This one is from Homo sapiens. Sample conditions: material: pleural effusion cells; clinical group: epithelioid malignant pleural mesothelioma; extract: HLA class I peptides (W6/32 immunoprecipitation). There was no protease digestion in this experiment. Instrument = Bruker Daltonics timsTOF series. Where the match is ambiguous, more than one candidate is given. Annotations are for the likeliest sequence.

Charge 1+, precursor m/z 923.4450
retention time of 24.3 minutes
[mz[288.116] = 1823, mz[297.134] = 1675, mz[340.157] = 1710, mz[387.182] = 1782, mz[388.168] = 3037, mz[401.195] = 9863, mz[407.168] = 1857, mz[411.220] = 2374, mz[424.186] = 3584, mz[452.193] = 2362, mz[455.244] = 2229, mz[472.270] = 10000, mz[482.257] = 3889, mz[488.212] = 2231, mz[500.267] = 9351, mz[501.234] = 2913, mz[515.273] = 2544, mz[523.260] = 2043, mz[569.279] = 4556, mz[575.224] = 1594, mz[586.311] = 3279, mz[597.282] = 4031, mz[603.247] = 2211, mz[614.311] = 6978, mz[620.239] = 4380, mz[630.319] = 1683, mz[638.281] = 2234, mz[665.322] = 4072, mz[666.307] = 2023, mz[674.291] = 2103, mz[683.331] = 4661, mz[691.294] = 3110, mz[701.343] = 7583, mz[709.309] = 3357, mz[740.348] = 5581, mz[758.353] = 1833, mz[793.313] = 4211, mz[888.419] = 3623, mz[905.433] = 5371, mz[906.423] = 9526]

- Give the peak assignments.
  y4 424.19
y5 +V 523.26
y6 +D 638.28
y7 +A 709.31
b4 401.20
b5 +V 500.27
b6 +N 614.31
b7 +S 701.34
b8 +G 758.35
y4-NH3 407.17
y7-H2O 691.29
y8-NH3 793.31
b5-H2O 482.26
b6-NH3 597.28
b7-H2O 683.33
b8-H2O 740.35
a5 472.27
a6 586.31
prec-H2O 905.43
prec-NH3 906.42
int(TAD) 288.12
int(TADV) 387.18

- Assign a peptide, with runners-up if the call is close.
  LTADVNSGF
Chance of being right: 0.99
Also possible: nothing close

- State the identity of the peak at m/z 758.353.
  The ion b8 accounts for m/z 758.353: the first 8 residues (LTADVNSG), charge 1+.